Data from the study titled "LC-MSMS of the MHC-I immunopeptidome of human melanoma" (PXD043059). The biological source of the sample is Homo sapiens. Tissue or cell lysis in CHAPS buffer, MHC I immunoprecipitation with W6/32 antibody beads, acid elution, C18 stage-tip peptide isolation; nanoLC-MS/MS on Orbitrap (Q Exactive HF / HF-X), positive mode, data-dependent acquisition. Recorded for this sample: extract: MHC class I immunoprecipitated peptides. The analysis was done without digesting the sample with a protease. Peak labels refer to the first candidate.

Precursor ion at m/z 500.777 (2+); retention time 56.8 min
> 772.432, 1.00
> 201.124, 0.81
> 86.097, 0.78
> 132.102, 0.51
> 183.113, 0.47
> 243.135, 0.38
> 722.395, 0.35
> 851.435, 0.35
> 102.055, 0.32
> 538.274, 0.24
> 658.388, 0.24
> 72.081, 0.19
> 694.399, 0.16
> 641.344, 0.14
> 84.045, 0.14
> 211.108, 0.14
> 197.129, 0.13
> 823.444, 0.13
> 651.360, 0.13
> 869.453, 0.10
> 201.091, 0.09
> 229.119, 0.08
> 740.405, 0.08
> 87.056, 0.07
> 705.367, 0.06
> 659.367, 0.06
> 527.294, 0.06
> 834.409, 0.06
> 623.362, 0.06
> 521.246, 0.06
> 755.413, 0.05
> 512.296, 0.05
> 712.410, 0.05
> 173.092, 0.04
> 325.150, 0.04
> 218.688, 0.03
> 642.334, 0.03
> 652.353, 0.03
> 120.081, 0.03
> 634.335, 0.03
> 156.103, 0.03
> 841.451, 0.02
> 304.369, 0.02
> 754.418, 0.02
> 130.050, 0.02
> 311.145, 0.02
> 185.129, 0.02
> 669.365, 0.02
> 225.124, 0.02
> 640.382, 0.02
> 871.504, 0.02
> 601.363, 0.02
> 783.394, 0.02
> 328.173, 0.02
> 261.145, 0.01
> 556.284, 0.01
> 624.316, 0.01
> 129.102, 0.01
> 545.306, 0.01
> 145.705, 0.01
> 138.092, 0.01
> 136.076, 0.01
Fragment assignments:
72.081	imm(V)
84.045	imm(E-H2O)
86.097	imm(L/I)
87.056	imm(N)
102.055	a1
132.102	y1
185.129	internal LA
201.124	a2
211.108	b2-H2O
229.119	b2
243.135	y2-H2O
261.145	y2
325.150	b3-H2O
328.173	internal NGR
538.274	b5-H2O
556.284	b5
601.363	y5
640.382	y6-H2O
651.360	b6-H2O
658.388	y6
669.365	b6
712.410	a7
722.395	b7-H2O
740.405	b7
754.418	y7-H2O
755.413	y7-NH3
772.432	y7
841.451	a8
851.435	b8-H2O
869.453	b8
871.504	y8
Possible identities:
#1 EVNGRLAEL | confident
Modifications: none; Molecular formula: C42H73N13O15; Theoretical neutral mass: 999.5349 Da; Matched intensity: 76%; Cleavages seen: 8 of 8; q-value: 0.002; Protein match: Calcium-binding and coiled-coil domain-containing protein 1 (CALCOCO1, Q9P1Z2); Protein positions: 389-397; Observed mass: 999.539 Da; Residues the ladder does not order: none